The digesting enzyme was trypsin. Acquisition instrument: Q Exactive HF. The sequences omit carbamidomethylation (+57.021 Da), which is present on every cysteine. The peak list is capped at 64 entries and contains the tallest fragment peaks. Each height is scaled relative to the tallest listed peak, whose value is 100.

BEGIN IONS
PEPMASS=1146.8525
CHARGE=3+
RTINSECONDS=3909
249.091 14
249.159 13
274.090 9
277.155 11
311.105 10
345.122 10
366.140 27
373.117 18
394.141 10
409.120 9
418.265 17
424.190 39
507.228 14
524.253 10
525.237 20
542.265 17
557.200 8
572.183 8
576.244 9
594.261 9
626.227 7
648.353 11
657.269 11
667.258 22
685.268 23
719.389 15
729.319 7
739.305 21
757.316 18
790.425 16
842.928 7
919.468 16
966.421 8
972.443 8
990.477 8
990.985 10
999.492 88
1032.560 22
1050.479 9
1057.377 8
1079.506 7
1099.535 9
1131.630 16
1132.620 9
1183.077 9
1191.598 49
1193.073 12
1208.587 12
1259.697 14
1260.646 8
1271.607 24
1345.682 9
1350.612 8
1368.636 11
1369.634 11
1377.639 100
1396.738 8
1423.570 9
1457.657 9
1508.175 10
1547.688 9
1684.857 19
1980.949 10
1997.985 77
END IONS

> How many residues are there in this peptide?
Residue count: 31.

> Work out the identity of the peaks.
418.265: y4 | 648.353: y6 | 719.389: y7 | 790.425: y8 | 919.468: y9 | 1032.560: y10 | 1131.630: y11 | 1259.697: y12 | 1396.738: y13 | 1684.857: y16 | 842.928: y16(2+) | 1997.985: y19 | 999.492: y19(2+) | 1099.535: y21(2+) | 1191.598: y23(2+) | 1271.607: y24(2+) | 1377.639: y26(2+) | 1457.657: y27(2+) | 1508.175: y28(2+) | 277.155: b2 | 424.190: b3 | 525.237: b4 | 685.268: b5 | 1057.377: b8 | 1980.949: y19-NH3 | 990.477: y19-H2O(2+) | 990.985: y19-NH3(2+) | 1183.077: y23-NH3(2+) | 1368.636: y26-H2O(2+) | 507.228: b4-H2O | 667.258: b5-H2O | 1423.570: b12-H2O | 249.159: a2 | 657.269: a5 | 249.091: int M(+15.99)T | 311.105: int YM(+15.99) | 345.122: int CPS | 373.117: int CPD | 409.120: int M(+15.99)TC | 557.200: int PDCPS | 572.183: int YM(+15.99)TC

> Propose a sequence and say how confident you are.
IYM(+15.99)TCPDCPSSIPTDSSNHQVLEAATESLAK
Assignment confidence: 99%
Runners-up: n/a

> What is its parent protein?
Fetuin-B (FETUB, Q9UGM5), residues 147 to 177.

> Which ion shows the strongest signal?
Identity of m/z 1377.639: y26(2+) - the last 26 residues (PDCPSSIPTDSSNHQVLEAATESLAK), charge 2+.

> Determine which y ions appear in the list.
y4, y6, y7, y8, y9, y10, y11, y12, y13, y16, y19, y21, y23, y24, y26, y27 and y28.